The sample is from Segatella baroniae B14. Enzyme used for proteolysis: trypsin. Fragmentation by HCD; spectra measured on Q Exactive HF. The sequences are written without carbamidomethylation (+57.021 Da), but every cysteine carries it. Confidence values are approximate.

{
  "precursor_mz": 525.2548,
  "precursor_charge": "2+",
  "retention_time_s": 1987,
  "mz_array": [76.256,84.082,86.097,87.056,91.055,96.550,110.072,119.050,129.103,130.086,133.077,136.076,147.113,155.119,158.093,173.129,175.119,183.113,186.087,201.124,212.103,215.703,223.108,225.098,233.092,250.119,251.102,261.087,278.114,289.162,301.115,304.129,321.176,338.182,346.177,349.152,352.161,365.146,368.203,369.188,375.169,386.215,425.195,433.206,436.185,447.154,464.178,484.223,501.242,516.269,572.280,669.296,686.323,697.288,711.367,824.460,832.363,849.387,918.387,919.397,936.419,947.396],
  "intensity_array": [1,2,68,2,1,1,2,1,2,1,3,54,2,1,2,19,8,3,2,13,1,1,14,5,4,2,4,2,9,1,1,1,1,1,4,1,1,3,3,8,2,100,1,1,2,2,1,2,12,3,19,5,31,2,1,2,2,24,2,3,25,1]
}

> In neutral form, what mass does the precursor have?
From (m/z − 1.00728) × 2 we get 1048.495 Da.

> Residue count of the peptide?
The peptide has 9 residues.

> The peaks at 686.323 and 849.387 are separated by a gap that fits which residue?
Observed 163.064, residue mass 163.063, matched to tyrosine (Y).

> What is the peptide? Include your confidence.
ISYNADPNR
P(correct): 99%
Close rivals: none found

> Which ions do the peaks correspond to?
{"386.215": "y3", "86.097": "imm L/I", "136.076": "imm Y", "686.323": "y6", "936.419": "y8", "849.387": "y7", "173.129": "a2", "572.280": "y5", "223.108": "int. SY-CO", "201.124": "b2", "501.242": "y4", "278.114": "int. YN", "175.119": "y1", "369.188": "y3-NH3", "669.296": "y6-NH3", "251.102": "int. SY", "346.177": "b3-H2O", "233.092": "int. SY-H2O", "368.203": "y3-H2O", "919.397": "y8-NH3", "183.113": "b2-H2O", "365.146": "int. SYN", "87.056": "imm N", "832.363": "y7-NH3", "250.119": "int. YN-CO", "186.087": "int. NA", "436.185": "int. SYNA", "158.093": "y1-NH3", "349.152": "int. YNA", "464.178": "int. YNAD", "289.162": "y2", "301.115": "int. NAD", "425.195": "y7²⁺", "212.103": "int. PN"}

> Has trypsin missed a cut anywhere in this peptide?
Zero missed sites.

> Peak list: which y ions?
y1, y2, y3, y4, y5, y6, y7 and y8.